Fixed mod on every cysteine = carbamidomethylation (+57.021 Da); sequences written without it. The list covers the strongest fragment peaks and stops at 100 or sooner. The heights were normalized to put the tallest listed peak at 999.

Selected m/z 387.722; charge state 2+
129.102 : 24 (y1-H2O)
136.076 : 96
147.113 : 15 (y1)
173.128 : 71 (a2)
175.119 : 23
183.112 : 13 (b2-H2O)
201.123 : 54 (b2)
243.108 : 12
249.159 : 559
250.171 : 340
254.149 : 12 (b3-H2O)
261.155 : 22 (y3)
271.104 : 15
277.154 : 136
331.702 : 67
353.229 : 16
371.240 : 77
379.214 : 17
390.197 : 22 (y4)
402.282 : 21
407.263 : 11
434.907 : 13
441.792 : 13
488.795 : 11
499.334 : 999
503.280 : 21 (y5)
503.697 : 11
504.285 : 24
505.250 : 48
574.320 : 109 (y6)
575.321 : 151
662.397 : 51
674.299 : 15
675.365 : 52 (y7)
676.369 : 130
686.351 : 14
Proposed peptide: VTALEGGK
Probability: 90%
Other candidates: none in contention
Modifications: none; Chemical formula: C33H59N9O12; Backbone bonds with an ion: 6 of 7; Source protein: Elongation factor 1-delta (MGAL_10B031759, A0A8B6E013); Position in protein: 107-114; Taxon: Mytilus galloprovincialis; Measured neutral mass: 773.429 Da

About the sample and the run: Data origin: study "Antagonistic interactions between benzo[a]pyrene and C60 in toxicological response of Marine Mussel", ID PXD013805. Source organism: Mytilus galloprovincialis. Digestion of the proteins employed trypsin. Acquisition was done on LTQ Orbitrap Velos.